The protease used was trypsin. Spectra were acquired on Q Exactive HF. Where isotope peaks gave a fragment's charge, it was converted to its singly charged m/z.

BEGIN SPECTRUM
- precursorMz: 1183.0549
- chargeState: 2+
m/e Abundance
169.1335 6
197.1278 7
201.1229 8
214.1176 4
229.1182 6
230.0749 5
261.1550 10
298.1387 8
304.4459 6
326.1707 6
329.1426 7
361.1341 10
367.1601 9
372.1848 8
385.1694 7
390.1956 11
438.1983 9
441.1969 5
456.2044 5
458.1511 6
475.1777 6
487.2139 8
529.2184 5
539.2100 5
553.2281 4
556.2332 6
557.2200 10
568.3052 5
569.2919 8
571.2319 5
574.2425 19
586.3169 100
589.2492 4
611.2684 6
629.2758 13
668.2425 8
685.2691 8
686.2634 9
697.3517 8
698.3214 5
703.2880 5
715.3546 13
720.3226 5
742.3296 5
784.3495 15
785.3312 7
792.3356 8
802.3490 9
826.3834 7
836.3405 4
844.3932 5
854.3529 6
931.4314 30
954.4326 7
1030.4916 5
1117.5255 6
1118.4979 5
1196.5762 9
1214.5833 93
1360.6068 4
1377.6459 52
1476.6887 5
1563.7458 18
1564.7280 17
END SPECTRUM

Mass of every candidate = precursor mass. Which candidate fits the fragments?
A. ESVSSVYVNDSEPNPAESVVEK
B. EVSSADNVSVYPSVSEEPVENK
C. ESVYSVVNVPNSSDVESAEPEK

B
Ion types: b and y; matched: 0 for A, 15 for B and 0 for C.

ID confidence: 99%
Marked peaks: internal PV-CO 169.1335; internal PV 197.1278; a2 201.1229; internal NV 214.1176; b2 229.1182; internal DN 230.0749; y2 261.1550; b3-H2O 298.1387; internal EPV 326.1707; internal DNV 329.1426; internal SSAD 361.1341; y3-H2O 372.1848; b4-H2O 385.1694; y3 390.1956; b5-H2O 456.2044; y5-H2O 568.3052; y5-NH3 569.2919; b6-H2O 571.2319; y5 586.3169; b6 589.2492; internal PSVSEE 629.2758; b7-H2O 685.2691; b7-NH3 686.2634; y6-H2O 697.3517; y6-NH3 698.3214; b7 703.2880; y6 715.3546; b8-H2O 784.3495; b8-NH3 785.3312; b8 802.3490; y7-H2O 826.3834; y7 844.3932; y8 931.4314; y9 1030.4916; y10 1117.5255; y11-H2O 1196.5762; y11 1214.5833; y12-NH3 1360.6068; y12 1377.6459; y13 1476.6887; y14 1563.7458